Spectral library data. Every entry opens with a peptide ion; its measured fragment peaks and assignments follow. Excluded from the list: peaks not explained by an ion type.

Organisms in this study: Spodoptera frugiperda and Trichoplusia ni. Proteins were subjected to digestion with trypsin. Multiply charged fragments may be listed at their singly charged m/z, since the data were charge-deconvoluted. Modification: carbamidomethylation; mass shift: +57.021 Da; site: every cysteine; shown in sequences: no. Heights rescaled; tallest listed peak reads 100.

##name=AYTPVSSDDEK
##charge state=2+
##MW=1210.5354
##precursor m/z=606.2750
Mz=129.102, rel=20, assignment=y(1)-H2O
Mz=130.086, rel=11, assignment=y(1)-NH3
Mz=136.076, rel=61, assignment=Y immonium
Mz=147.113, rel=17, assignment=y(1)
Mz=169.134, rel=36, assignment=int(PV-CO)
Mz=171.113, rel=8, assignment=int(TP-CO)
Mz=181.097, rel=12, assignment=int(TP-H2O)
Mz=197.129, rel=16, assignment=int(PV)
Mz=199.108, rel=7, assignment=int(TP)
Mz=207.113, rel=100, assignment=a(2)
Mz=235.108, rel=60, assignment=b(2)
Mz=258.145, rel=25, assignment=y(2)-H2O
Mz=265.118, rel=11, assignment=int(YT)
Mz=276.156, rel=27, assignment=y(2)
Mz=284.163, rel=6, assignment=int(PVS)
Mz=336.155, rel=13, assignment=b(3)
Mz=391.182, rel=13, assignment=y(3)
Mz=405.125, rel=8, assignment=int(SSDD)
Mz=486.218, rel=5, assignment=int(PVSSD)
Mz=506.213, rel=6, assignment=y(4)
Mz=593.241, rel=13, assignment=y(5)
Mz=601.245, rel=13, assignment=int(PVSSDD)
Mz=662.262, rel=5, assignment=y(6)-H2O
Mz=680.273, rel=63, assignment=y(6)
Mz=779.341, rel=27, assignment=y(7)
Mz=858.383, rel=8, assignment=y(8)-H2O
Mz=876.394, rel=75, assignment=y(8)
Mz=959.432, rel=6, assignment=y(9)-H2O
Mz=977.442, rel=12, assignment=y(9)
END
Conf.: 0.99